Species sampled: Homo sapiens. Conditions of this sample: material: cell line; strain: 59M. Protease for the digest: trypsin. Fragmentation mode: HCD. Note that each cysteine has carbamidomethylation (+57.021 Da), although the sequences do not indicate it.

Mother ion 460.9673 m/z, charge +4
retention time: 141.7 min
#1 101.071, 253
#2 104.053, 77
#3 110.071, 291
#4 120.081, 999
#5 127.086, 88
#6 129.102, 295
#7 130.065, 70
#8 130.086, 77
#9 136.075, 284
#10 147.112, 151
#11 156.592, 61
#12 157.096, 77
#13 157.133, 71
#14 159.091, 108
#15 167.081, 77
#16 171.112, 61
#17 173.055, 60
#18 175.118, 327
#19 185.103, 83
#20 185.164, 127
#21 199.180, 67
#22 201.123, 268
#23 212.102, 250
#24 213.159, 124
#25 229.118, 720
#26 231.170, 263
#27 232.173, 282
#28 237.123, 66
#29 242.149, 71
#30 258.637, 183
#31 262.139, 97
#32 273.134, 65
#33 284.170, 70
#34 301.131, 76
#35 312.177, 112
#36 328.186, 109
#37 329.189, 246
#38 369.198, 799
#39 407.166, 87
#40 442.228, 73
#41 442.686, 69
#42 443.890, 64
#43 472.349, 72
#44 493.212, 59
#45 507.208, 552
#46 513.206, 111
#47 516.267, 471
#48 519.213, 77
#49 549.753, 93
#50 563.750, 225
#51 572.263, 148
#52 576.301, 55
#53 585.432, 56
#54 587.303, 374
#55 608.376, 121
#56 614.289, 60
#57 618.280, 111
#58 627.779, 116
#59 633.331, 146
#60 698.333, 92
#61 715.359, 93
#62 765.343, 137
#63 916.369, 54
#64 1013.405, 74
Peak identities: 175.118 y1 +R; 312.177 y2 +H; 156.592 y2(2+); 369.198 y3 +G; 185.103 y3(2+); 516.267 y4 +F; 258.637 y4(2+); 587.303 y5 +A; 715.359 y6 +Q; 212.102 b2 +PN; 513.206 b4 +WD; 407.166 b6(2+) +YH; 442.686 b7(2+) +A; 1013.405 b8 +E; 507.208 b8(2+); 563.750 b9(2+) +I; 627.779 b10(2+) +Q; 765.343 b13(2+) +AFG; 698.333 y6-NH3; 614.289 parent(3+); 242.149 IQ internal; 273.134 NW-CO internal; 301.131 NW internal; 442.228 AEIQ internal; 101.071 imm(Q); 110.071 imm(H); 120.081 imm(F); 136.075 imm(Y); 159.091 imm(W)
ID: PNWDYHAEIQAFGHR
Reliability: almost certain, 99%
Could also be: none
Chemical formula: C84H113N25O23 | Matched intensity: 59% | Bond coverage: 11 of 14 | From protein: Large ribosomal subunit protein mL44 (MRPL44, Q9H9J2) | Residues: 64-78 | Stretches of unproven order: P1-N2, W3-D4, Y5-H6